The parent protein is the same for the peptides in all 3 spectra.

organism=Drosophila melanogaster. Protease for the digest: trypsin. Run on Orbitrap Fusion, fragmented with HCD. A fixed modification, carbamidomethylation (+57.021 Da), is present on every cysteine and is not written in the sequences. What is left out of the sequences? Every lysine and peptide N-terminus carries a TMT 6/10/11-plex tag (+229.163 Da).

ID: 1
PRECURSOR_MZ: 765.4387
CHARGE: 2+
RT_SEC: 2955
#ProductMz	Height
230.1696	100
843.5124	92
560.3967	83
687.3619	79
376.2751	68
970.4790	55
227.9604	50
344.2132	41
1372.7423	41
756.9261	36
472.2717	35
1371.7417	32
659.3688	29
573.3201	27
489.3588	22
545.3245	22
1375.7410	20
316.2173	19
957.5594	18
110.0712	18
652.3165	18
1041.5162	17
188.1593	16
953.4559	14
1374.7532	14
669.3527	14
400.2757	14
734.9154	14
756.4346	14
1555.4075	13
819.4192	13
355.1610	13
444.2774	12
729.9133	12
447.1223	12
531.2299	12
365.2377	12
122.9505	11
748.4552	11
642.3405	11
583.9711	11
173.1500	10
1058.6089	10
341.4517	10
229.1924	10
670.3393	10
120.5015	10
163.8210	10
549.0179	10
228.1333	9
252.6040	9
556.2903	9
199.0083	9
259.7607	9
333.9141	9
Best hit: NQTNPADALK 0.99
Labelled peaks: y1 = 376.2751, y2 = 489.3588, y3 = 560.3967, y6 = 843.5124, y7 = 957.5594, y8 = 1058.6089, b1 = 344.2132, b2 = 472.2717, b3 = 573.3201, b4 = 687.3619, b7 = 970.4790, b8 = 1041.5162, b3-NH3 = 556.2903, b4-H2O = 669.3527, b4-NH3 = 670.3393, b7-NH3 = 953.4559, a1 = 316.2173, a2 = 444.2774, a3 = 545.3245, a4 = 659.3688, p-H2O^2+ = 756.4346, p-NH3^2+ = 756.9261, int(PADA) = 355.1610, cleaved tag = 230.1696

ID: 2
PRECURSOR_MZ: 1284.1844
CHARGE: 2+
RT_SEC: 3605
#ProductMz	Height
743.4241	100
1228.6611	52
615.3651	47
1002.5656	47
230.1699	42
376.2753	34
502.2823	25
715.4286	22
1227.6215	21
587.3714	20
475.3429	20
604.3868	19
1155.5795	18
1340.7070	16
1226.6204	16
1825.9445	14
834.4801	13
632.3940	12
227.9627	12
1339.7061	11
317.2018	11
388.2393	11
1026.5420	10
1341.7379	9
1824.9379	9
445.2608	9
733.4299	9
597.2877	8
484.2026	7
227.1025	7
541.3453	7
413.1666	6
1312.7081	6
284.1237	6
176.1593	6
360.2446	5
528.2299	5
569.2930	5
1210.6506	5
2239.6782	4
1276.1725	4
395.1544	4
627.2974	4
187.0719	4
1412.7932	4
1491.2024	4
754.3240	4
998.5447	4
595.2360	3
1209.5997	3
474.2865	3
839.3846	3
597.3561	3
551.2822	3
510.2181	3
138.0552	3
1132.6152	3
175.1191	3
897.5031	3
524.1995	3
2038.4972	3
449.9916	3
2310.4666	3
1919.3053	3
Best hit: SAGGLQPGEEALPEPATEEVK 0.99
Labelled peaks: y1 = 376.2753, y2 = 475.3429, y3 = 604.3868, y4 = 733.4299, y5 = 834.4801, y7 = 1002.5656, y9 = 1228.6611, y10 = 1341.7379, y11 = 1412.7932, y15 = 1824.9379, b1 = 317.2018, b2 = 388.2393, b3 = 445.2608, b4 = 502.2823, b5 = 615.3651, b6 = 743.4241, b8 = 897.5031, b9 = 1026.5420, b10 = 1155.5795, b11 = 1226.6204, b12 = 1339.7061, y9-H2O = 1210.6506, b5-H2O = 597.3561, b11-NH3 = 1209.5997, a2 = 360.2446, a4 = 474.2865, a5 = 587.3714, a6 = 715.4286, a9 = 998.5447, int(GE) = 187.0719, int(PE) = 227.1025, int(PGE) = 284.1237, int(PGEE) = 413.1666, int(PGEEA) = 484.2026, int(PATEE) = 528.2299, int(PGEEAL) = 597.2877, int(PATEEV) = 627.2974, cleaved tag = 230.1699, b11 13C = 1227.6215, b12 13C = 1340.7070, y15 13C = 1825.9445

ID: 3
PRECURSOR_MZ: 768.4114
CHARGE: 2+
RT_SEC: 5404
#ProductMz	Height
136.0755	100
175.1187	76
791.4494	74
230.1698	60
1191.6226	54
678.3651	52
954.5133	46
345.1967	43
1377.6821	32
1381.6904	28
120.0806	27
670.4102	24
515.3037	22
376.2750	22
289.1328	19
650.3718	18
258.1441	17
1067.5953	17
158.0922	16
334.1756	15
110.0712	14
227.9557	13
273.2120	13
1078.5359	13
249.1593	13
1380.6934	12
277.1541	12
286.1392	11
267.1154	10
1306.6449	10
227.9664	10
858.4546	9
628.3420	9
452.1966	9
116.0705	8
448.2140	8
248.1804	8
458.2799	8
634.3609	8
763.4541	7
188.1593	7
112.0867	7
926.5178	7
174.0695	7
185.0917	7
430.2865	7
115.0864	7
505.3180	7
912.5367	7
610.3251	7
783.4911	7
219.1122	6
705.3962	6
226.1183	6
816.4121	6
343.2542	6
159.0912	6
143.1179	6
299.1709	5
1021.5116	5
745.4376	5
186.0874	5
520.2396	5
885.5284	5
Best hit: DLGYLYLYMR 0.99
Labelled peaks: y1 = 175.1187, y6 = 858.4546, y7 = 1021.5116, y8 = 1078.5359, y9 = 1191.6226, b1 = 345.1967, b2 = 458.2799, b3 = 515.3037, b4 = 678.3651, b5 = 791.4494, b6 = 954.5133, b7 = 1067.5953, y1-NH3 = 158.0922, y2-NH3 = 289.1328, y3-NH3 = 452.1966, a2 = 430.2865, a4 = 650.3718, a5 = 763.4541, a6 = 926.5178, int(YL-CO) = 249.1593, int(YL) = 277.1541, int(LGY) = 334.1756, imm(R-NH3) = 112.0867, imm(Y) = 136.0755, cleaved tag = 230.1698

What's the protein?
Ubiquitin carboxyl-terminal hydrolase (Usp5, Q9VZU7).

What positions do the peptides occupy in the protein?
NQTNPADALK (453-462), SAGGLQPGEEALPEPATEEVK (606-626), DLGYLYLYMR (816-825).

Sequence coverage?
41 of 827 residues; coverage 5%.